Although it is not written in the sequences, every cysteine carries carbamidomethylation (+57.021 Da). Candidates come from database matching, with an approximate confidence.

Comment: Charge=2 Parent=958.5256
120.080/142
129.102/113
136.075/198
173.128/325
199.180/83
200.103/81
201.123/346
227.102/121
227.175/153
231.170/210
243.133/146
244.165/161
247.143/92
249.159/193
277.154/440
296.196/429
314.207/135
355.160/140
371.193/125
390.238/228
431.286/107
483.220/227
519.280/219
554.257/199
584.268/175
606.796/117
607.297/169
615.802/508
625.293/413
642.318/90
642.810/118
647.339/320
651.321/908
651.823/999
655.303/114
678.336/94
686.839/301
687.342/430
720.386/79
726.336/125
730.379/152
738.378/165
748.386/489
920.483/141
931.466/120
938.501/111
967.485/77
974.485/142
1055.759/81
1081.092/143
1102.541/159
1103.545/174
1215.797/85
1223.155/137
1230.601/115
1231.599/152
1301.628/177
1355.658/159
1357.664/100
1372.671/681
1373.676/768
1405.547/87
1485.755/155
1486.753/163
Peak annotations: 231.17: y2 +LV, 431.29: y4 +LS, 277.15: b2 +YL, 390.24: b3 +L, 519.28: b4 +E, 647.34: b5 +Q, 748.39: b6 +T, 974.49: b8 +PE, 1102.54: b9 +Q, 1230.60: b10 +Q, 1301.63: b11 +A, 1372.67: b12 +A, 1485.76: b13 +I, 730.38: b6-H2O, 249.16: a2, 296.20: ILS-H2O internal, 314.21: ILS internal, 355.16: PEQ internal, 371.19: LEQ internal, 483.22: PEQQ internal, 554.26: PEQQA internal, 625.29: PEQQAA internal, 136.08: Y immonium, 1103.55: b9 iso1, 1231.60: b10 iso1, 1373.68: b12 iso1, 1486.75: b13 iso1
Interpretation: YLLEQTPEQQAAILSLV
Assignment confidence: almost certain
Modifications: none
Elemental formula: C87H142N20O28
Calculated monoisotopic mass: 1915.0302 Da
Precursor mass error: +3.3 ppm
Matched intensity: 48%
Bonds covered: 12 of 16
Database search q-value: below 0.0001
Protein: Interferon regulatory factor 9 (IRF9, Q00978)
Location: 377-393
Protein's organism: Homo sapiens

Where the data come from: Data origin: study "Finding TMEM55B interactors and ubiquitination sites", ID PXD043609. organism=Homo sapiens. Protein digestion was performed with trypsin. Data were collected with HCD fragmentation on Orbitrap Fusion Lumos.